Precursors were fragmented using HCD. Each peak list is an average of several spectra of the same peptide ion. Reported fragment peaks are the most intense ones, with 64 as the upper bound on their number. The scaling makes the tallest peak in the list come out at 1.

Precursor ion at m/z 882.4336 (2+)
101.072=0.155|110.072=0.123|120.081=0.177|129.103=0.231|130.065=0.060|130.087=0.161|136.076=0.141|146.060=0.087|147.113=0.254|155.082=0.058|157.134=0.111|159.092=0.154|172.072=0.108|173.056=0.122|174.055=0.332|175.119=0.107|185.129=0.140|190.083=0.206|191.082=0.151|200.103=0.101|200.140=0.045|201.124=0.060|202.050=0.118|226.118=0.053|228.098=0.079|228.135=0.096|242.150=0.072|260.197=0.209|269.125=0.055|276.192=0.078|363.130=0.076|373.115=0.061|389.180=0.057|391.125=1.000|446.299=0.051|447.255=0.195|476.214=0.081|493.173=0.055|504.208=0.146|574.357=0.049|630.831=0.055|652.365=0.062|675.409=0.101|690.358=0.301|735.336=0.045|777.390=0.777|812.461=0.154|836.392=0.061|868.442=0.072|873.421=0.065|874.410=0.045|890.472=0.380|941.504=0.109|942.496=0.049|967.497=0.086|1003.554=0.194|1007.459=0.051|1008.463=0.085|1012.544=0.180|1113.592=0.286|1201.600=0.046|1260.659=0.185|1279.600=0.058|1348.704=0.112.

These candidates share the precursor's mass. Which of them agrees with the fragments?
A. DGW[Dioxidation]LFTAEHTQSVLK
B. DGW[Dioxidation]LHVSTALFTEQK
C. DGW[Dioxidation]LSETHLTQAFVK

Final answer: A, DGW[Dioxidation]LFTAEHTQSVLK. In terms of matched b and y ions, the counts are 14 for A, 6 for B and 6 for C.

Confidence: firm
Peak identities:
101.072  imm. Q
110.072  imm. H
120.081  imm. F
129.103  y1-H2O
130.087  y1-NH3
147.113  y1
159.092  imm. W
173.056  b2
260.197  y2
363.130  a3
373.115  b3-H2O
389.180  internal GW[Dioxidation]L
391.125  b3
446.299  y4
476.214  a4
504.208  b4
574.357  y5
630.831  y11^2+
675.409  y6
812.461  y7
873.421  precursor-H2O^2+
941.504  y8
942.496  y8 isotope
1012.544  y9
1113.592  y10
1260.659  y11